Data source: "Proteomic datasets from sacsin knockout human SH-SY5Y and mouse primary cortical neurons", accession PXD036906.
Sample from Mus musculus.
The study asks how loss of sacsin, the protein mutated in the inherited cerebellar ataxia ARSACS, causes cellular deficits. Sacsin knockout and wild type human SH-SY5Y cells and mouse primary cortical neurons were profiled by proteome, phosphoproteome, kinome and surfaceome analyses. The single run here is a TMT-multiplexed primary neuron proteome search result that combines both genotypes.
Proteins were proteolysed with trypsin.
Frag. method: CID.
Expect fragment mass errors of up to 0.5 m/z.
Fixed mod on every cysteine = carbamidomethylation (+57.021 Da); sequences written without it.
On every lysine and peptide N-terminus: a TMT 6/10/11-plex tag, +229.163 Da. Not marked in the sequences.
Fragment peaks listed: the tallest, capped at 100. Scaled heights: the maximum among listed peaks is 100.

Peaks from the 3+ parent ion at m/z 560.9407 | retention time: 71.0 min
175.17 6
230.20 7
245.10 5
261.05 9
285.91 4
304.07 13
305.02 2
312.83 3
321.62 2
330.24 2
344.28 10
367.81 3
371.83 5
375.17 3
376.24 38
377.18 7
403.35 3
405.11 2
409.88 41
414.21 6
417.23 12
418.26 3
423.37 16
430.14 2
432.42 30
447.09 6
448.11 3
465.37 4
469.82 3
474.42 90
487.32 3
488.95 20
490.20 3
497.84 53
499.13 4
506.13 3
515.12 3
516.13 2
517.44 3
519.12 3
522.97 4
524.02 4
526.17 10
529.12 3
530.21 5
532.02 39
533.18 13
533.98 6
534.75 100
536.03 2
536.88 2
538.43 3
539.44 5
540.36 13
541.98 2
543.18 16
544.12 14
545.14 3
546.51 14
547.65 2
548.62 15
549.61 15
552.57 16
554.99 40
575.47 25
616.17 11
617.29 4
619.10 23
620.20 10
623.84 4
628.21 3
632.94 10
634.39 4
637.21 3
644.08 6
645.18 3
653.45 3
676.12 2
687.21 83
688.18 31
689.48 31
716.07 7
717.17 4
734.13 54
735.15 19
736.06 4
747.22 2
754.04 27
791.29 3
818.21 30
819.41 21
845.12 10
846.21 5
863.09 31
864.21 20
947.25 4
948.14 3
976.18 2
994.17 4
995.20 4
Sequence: ISWAMEDSDLER
Reliability: confident, 99%
Next best: none
Elemental formula: C69[13C]4H114N17[15N]O25S | Calculated mass: 1679.8028 Da | Error: -1.5 ppm | Cleavages seen: 10 of 11 | Protein's organism: Mus musculus | Observed mass: 1679.800 Da | Stretches of unproven order: I1-S2
Peak labels: 474.42: b6²⁺, 687.21: b4, 734.13: y6, 497.84: y8²⁺, 554.99: prec-H2O³⁺, 532.02: y4, 688.18: b4 M+1, 863.09: y7, 689.48: b10²⁺, 432.42: y7²⁺, 818.21: b5, 754.04: b11²⁺, 575.47: b8²⁺, 619.10: y5, 864.21: y7 M+1, 735.15: y6 M+1, 304.07: y2, 616.17: b3, 632.94: b9²⁺, 620.20: y5 M+1, 617.29: b3 M+1, 994.17: y8, 947.25: b6, 430.14: b2